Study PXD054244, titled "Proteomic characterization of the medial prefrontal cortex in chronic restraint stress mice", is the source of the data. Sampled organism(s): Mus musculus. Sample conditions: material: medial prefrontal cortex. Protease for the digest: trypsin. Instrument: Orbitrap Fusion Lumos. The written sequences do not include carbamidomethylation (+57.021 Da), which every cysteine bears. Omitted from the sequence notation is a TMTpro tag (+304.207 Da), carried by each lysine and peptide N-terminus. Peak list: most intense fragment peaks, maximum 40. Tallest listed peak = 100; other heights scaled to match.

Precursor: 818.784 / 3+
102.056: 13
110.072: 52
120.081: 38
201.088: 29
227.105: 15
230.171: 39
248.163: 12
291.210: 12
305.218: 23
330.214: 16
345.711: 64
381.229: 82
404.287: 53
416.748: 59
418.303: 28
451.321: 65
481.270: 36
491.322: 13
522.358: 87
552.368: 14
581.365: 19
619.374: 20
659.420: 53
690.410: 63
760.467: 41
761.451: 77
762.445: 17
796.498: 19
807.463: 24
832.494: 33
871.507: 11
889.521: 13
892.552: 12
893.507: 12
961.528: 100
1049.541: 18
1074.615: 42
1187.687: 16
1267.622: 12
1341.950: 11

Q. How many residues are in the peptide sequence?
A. The peptide has 17 residues.

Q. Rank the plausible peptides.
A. VSQAAAELLAFCETHAK
Confidence: 99%

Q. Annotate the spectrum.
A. 451.321 = y1, 522.358 = y2, 659.420 = y3, 330.214 = y3^2, 760.467 = y4, 889.521 = y5, 1049.541 = y6, 404.287 = b1, 491.322 = b2, 619.374 = b3, 690.410 = b4, 761.451 = b5, 832.494 = b6, 961.528 = b7, 1074.615 = b8, 1187.687 = b9, 871.507 = y5-18, 201.088 = internal AE, 102.056 = E immonium, 110.072 = H immonium, 120.081 = F immonium, 305.218 = tag ion

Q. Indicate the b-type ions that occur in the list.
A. b1, b2, b3, b4, b5, b6, b7, b8 and b9.